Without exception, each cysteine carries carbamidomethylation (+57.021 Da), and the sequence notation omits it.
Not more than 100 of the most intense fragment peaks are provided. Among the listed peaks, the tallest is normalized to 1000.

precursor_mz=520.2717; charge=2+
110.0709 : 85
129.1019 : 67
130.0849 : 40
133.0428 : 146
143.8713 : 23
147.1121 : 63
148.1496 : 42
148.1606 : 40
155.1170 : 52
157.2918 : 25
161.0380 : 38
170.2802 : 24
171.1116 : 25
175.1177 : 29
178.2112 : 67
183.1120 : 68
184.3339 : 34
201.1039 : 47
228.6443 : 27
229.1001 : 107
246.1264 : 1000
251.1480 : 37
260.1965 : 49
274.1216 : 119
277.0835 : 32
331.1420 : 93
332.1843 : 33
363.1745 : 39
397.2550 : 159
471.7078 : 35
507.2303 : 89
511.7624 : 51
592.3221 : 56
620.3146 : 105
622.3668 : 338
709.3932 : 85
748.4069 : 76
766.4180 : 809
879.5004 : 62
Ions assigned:
m/z 147.1121: y1
m/z 260.1965: y2
m/z 397.2550: y3
m/z 622.3668: y5
m/z 709.3932: y6
m/z 766.4180: y7
m/z 879.5004: y8
m/z 274.1216: b2
m/z 331.1420: b3
m/z 129.1019: y1-H2O
m/z 130.0849: y1-NH3
m/z 748.4069: y7-H2O
m/z 133.0428: a1
m/z 246.1264: a2
m/z 511.7624: p-NH3 2+
m/z 171.1116: int. LG
m/z 251.1480: int. HL
m/z 363.1745: int. PQH
m/z 110.0709: immonium H
Best candidate: CLGSPQHLK
Match probability: 85%
Competing matches: CLGSPQHIK (prob. 10%)
Elemental formula: C44H74N14O13S
Monoisotopic mass: 1038.5280 Da
Precursor error: +0.8 ppm
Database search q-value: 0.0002

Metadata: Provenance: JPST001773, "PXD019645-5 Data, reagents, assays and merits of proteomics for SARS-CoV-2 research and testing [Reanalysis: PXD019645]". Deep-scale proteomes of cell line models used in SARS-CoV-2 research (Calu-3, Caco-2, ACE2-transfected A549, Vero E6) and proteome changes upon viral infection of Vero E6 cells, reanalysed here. Cleavage enzyme: trypsin. Instrument | Orbitrap Fusion Lumos.